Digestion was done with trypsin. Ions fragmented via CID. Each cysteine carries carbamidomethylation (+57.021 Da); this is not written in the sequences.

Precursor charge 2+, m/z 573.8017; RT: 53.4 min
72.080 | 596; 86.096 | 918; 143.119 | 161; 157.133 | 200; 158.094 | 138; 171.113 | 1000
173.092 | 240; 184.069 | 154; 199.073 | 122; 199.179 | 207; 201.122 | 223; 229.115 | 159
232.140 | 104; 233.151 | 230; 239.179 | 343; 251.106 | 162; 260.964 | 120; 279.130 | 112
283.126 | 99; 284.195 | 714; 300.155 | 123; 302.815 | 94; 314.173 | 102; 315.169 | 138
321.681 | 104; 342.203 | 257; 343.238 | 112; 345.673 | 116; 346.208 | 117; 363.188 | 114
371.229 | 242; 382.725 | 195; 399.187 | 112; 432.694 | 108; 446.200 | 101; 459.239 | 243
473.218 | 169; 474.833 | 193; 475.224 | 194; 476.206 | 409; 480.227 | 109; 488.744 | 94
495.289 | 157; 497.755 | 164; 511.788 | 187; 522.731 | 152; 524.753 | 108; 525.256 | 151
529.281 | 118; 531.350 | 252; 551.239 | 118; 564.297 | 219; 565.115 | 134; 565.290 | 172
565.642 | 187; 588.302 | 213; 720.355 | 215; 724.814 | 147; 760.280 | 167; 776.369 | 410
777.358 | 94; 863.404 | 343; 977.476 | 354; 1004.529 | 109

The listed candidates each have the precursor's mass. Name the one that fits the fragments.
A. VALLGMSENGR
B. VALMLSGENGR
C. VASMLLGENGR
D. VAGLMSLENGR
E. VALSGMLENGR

Option E, VALSGMLENGR.

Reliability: 99%
Fragment assignments: 232.140 = y_2 | 475.224 = y_4 | 588.302 = y_5 | 776.369 = y_7 | 863.404 = y_8 | 488.744 = y_9^2 | 171.113 = b_2 | 284.195 = b_3 | 371.229 = b_4 | 158.094 = y_1-NH3 | 480.227 = y_9-NH3^2 | 143.119 = a_2 | 565.290 = precursor-NH3^2 | 72.080 = V immonium | 86.096 = L/I immonium